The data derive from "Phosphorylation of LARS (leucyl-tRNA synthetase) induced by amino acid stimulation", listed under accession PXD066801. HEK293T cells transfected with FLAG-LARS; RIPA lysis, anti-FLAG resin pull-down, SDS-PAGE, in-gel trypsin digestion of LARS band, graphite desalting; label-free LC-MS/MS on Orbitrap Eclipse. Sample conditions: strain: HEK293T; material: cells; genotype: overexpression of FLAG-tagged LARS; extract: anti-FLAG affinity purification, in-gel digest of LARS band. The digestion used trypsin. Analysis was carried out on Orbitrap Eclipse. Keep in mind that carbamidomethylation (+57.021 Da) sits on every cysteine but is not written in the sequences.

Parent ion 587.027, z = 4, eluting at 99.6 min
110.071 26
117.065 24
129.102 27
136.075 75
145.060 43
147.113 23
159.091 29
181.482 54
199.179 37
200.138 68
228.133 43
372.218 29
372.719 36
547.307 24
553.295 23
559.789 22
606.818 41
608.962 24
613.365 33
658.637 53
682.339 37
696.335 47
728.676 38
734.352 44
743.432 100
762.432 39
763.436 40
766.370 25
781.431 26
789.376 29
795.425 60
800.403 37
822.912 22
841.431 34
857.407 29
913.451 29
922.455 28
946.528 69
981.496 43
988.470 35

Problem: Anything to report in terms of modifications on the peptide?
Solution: No, none to report.

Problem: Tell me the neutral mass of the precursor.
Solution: 2344.079 Da, obtained as 4 × (m/z − 1.00728).

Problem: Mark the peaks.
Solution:
147.113,y1 +K
553.295,y5
682.339,y6 +E
795.425,y7 +L
981.496,y8 +W
559.789,y9^2 +H
857.407,y14^2
658.637,y16^3 +ME
696.335,y17^3 +L
734.352,y18^3 +N
145.060,b2 +GS
129.102,y1-18
117.065,a2
110.071,imm H
159.091,imm W

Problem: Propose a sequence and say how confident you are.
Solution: GSNLMEHTEIDHWLEFSATK
Probability: 99%

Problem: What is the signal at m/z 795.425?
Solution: m/z 795.425: y7, the last 7 residues (LEFSATK), charge 1+.

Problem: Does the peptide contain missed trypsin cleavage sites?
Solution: No.

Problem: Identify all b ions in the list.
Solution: b2.

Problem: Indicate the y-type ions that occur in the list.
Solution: y1, y5, y6, y7, y8, y9, y14, y16, y17 and y18.